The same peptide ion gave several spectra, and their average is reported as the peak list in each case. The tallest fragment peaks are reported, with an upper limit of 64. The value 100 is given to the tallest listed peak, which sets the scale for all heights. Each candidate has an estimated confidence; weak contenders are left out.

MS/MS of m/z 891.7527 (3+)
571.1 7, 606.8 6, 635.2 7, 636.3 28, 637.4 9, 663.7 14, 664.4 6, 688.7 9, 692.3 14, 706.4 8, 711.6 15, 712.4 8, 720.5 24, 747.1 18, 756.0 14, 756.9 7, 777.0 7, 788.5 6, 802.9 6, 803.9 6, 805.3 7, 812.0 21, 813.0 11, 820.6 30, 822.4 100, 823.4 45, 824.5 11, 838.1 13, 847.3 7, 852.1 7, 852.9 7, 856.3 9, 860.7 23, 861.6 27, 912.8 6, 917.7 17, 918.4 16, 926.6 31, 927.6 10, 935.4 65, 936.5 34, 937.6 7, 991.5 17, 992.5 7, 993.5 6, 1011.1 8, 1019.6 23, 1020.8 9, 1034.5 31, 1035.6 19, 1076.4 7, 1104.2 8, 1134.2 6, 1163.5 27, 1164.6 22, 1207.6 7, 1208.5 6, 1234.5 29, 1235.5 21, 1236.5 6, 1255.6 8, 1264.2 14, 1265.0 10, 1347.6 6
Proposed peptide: ANSGHPGAPM(ox)GM(ox)ADIAEVLWNDFLK, 99%
Calculated mass: 2672.2363 Da | Cleavages seen: 12 of 24 | From protein: Transketolase 2 (tktB, P33570) | Position in protein: 21-45 | Order taken from the database: A1-H5, P6-A8, P9-D14, D22-F23
Labelled peaks: 636.3 y5 | 637.4 y5 M+1 | 663.7 b14 2+ | 692.3 b8 | 720.5 b15 2+ | 756.0 b16 2+ | 805.3 y6-NH3 | 820.6 b17 2+ | 822.4 y6 | 823.4 y6 M+1 | 918.4 y7-NH3 or b10-H2O | 926.6 b19 2+ | 935.4 y7 | 936.5 y7 M+1 | 991.5 y17 2+ | 1019.6 b20 2+ | 1034.5 y8 | 1035.6 y8 M+1 | 1076.4 b21 2+ | 1104.2 y20 2+ | 1163.5 y9 | 1164.6 y9 M+1 | 1207.6 b23 2+ | 1234.5 y10 | 1235.5 y10 M+1 | 1264.2 b24 2+ | 1347.6 y11

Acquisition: The specimen is from Escherichia coli. Fragmentation | CID. Expect fragment mass errors of up to 0.5 m/z.